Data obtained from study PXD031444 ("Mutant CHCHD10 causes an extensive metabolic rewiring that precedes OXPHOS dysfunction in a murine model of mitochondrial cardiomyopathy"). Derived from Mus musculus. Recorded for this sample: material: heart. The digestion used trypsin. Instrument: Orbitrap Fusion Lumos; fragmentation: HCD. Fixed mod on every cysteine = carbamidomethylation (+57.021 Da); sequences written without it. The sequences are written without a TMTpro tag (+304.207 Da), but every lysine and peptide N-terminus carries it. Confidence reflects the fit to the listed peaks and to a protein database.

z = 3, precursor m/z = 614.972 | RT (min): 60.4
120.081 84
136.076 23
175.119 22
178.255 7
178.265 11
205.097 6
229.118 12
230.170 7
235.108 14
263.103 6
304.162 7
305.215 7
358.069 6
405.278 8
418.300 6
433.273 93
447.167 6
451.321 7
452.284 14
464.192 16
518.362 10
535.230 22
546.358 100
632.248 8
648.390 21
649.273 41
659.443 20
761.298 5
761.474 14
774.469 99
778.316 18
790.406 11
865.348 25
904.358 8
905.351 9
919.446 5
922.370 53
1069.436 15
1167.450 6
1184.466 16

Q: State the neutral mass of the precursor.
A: It comes to 1841.894 Da, via (m/z − 1.00728) × 3.

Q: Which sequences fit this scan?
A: QLLDFGSENACER
Estimated confidence: 99%
Next best: n/a

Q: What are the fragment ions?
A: 120.081 (immonium F); 175.119 (y1); 205.097 (FG internal); 229.118 (LD internal); 235.108 (DF-CO internal); 263.103 (DF internal); 304.162 (y2); 305.215 (intact tag); 405.278 (a1); 433.273 (b1); 447.167 (y3-NH3); 464.192 (y3); 518.362 (a2); 535.230 (y4); 546.358 (b2); 632.248 (y5-NH3); 649.273 (y5); 659.443 (b3); 774.469 (b4); 778.316 (y6); 865.348 (y7); 904.358 (y8-H2O); 905.351 (y8-NH3); 922.370 (y8); 1069.436 (y9); 1184.466 (y10)

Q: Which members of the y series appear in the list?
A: y1, y2, y3, y4, y5, y6, y7, y8, y9 and y10.

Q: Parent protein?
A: [Pyruvate dehydrogenase (acetyl-transferring)] kinase isozyme 4, mitochondrial (Pdk4, O70571), residues 39 to 51.

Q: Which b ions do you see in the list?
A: b1, b2, b3 and b4.